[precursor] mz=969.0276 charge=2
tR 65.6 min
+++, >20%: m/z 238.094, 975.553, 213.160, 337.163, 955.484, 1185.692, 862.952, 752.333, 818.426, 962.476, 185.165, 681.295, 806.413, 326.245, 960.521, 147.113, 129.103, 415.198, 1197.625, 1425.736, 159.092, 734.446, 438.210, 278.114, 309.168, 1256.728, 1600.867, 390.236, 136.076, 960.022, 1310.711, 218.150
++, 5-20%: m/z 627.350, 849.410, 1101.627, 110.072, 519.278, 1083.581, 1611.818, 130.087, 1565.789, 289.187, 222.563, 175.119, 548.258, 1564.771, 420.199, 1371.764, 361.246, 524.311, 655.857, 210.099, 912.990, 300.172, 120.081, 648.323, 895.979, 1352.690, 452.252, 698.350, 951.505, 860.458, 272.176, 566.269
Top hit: LVLWDINKHGLEETAAK
Certainty: 0.99
PTMs: none; Chemical formula: C88H141N23O26; Monoisotopic mass: 1936.0418 Da; Species: Homo sapiens; Measured neutral mass: 1936.041 Da; Order taken from the database: L1-V2, G10-L11
Peak labels: [(213.16, "b2"), (955.48, "y9"), (862.95, "y15++"), (818.43, "y8"), (185.17, "a2"), (806.41, "y14++"), (326.25, "b3"), (960.52, "precursor-NH3++"), (147.11, "y1"), (129.10, "y1-H2O"), (415.20, "int LWD"), (1197.63, "y11"), (1425.74, "y13"), (159.09, "imm. W"), (390.24, "y4"), (960.02, "precursor-H2O++"), (1310.71, "y12"), (218.15, "y2"), (627.35, "b5"), (1101.63, "b9-H2O"), (110.07, "imm. H"), (519.28, "y5"), (1083.58, "y10"), (1611.82, "y14"), (130.09, "y1-NH3"), (289.19, "y3"), (655.86, "y12++"), (300.17, "int LW"), (648.32, "y6"), (895.98, "b16++"), (860.46, "b15++"), (272.18, "int LW-CO")]

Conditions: Source species: Homo sapiens. Recorded for this sample: material: bladder tissue; method: LC-MS/MS, Q Exactive HF. Protein digestion was performed with trypsin. Fragmentation by HCD.